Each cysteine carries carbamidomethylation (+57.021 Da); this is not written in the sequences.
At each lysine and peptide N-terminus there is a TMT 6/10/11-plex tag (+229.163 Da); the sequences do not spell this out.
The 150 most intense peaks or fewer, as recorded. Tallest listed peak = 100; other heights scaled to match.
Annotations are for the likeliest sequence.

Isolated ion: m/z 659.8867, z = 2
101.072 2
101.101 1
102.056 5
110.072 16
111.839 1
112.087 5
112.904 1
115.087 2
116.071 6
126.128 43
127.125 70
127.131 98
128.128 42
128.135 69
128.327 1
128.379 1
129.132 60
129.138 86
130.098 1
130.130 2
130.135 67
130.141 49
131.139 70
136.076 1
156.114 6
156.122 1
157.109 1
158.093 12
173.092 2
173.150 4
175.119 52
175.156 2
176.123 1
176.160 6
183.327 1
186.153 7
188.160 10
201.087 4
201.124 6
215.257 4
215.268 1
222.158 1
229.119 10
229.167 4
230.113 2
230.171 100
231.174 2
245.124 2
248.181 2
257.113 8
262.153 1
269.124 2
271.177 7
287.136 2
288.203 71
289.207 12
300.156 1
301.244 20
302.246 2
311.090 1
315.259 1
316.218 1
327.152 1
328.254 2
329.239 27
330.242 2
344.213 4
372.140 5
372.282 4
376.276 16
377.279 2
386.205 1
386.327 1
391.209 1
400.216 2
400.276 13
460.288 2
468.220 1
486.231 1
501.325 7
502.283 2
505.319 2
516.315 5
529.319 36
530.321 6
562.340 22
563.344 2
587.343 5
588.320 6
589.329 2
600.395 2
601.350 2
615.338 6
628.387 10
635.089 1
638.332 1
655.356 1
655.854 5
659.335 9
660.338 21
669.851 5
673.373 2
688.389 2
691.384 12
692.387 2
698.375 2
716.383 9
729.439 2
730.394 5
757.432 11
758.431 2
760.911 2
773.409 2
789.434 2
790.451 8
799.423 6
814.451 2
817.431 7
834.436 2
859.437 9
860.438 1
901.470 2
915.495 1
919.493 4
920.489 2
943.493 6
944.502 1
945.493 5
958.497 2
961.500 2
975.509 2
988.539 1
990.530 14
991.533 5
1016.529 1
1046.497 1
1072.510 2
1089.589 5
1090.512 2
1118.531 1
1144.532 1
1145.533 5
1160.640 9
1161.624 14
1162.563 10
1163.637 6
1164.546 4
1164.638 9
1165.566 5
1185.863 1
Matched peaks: 376.28 -> y1; 505.32 -> y2; 562.34 -> y3; 691.38 -> y4; 790.45 -> y5; 919.49 -> y6; 990.53 -> y7; 329.24 -> b1; 400.28 -> b2; 529.32 -> b3; 628.39 -> b4; 757.43 -> b5; 814.45 -> b6; 943.49 -> b7; 673.37 -> y4-H2O; 301.24 -> a1; 372.28 -> a2; 501.33 -> a3; 600.40 -> a4; 729.44 -> a5; 915.50 -> a7; 300.16 -> int(AEV); 102.06 -> imm. E; 230.17 -> intact tag; 126.13 -> reporter ion; 127.13 -> reporter ion; 127.13 -> reporter ion; 128.13 -> reporter ion; 128.14 -> reporter ion; 129.13 -> reporter ion; 129.14 -> reporter ion; 130.13 -> reporter ion; 130.14 -> reporter ion; 130.14 -> reporter ion; 131.14 -> reporter ion; 231.17 -> intact tag+i; 302.25 -> a1+i; 330.24 -> b1+i; 377.28 -> y1+i; 530.32 -> b3+i; 563.34 -> y3+i; 692.39 -> y4+i; 758.43 -> b5+i; 920.49 -> y6+i; 944.50 -> b7+i; 991.53 -> y7+i
Candidate: VAEVEGEK
Estimated probability: 99%
Also possible: -
Monoisotopic mass: 1317.7546 Da
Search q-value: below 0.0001
Stretches of unproven order: none
Looks chimeric with: NASVEEVVSR, charge 2, m/z 659.86; its peaks: 175.12 -> y1; 262.15 -> y2; 460.29 -> y4; 502.28 -> b3; 589.33 -> y5; 601.35 -> b4; 730.39 -> b5; 859.44 -> b6; 975.51 -> y9

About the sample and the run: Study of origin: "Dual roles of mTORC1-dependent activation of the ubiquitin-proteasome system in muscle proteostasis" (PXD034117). Sample organism: Mus musculus. Cleavage enzyme: trypsin. The spectra were recorded on Q Exactive HF.